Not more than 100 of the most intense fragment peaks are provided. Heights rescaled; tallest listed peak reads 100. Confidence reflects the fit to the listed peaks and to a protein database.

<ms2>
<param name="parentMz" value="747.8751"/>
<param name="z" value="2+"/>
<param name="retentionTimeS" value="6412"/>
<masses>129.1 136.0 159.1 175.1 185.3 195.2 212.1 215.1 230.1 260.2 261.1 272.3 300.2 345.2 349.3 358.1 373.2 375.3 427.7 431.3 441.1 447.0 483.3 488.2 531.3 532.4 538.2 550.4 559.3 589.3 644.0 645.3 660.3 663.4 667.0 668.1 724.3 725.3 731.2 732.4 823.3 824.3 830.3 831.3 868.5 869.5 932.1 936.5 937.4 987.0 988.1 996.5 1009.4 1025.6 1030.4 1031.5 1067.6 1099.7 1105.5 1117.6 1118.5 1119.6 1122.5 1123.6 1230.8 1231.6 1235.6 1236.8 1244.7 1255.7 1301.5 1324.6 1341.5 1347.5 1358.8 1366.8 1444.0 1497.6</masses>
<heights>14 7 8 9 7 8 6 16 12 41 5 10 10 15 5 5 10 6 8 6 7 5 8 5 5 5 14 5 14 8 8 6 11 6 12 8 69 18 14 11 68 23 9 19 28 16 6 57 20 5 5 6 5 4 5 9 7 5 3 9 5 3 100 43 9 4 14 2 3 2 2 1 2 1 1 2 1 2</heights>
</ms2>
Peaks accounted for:
129.1	b2
136.0	imm. Y
159.1	imm. W
175.1	y1
260.2	b3
345.2	a4
358.1	y3-17
373.2	b4
375.3	y3
531.3	a5
538.2	y4
559.3	b5
724.3	y6
725.3	y6 13C
823.3	y7
824.3	y7 13C
936.5	y8
937.4	y8 13C
1105.5	y9-17
1122.5	y9
1123.6	y9 13C
1235.6	y10
1236.8	y10 13C
Possible sequences:
1. GAMIWIVGEYAER	confident
Mods: none
Precursor error: +1.3 ppm
Backbone bonds with an ion: 9 of 12
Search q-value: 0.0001
Protein match: AP complex subunit beta (ap2b1, Q6NYJ9)
Organism: Danio rerio
Observed mass: 1493.736 Da
Order taken from the database: G1-A2, G8-E9, A11-E12

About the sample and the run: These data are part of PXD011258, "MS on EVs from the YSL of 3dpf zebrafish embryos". Source organism: Danio rerio. Sample conditions: material: extracellular vesicles. Digestion: trypsin. Run on LTQ Orbitrap, fragmented with HCD. MS2 resolution: low (0.5 m/z tolerance).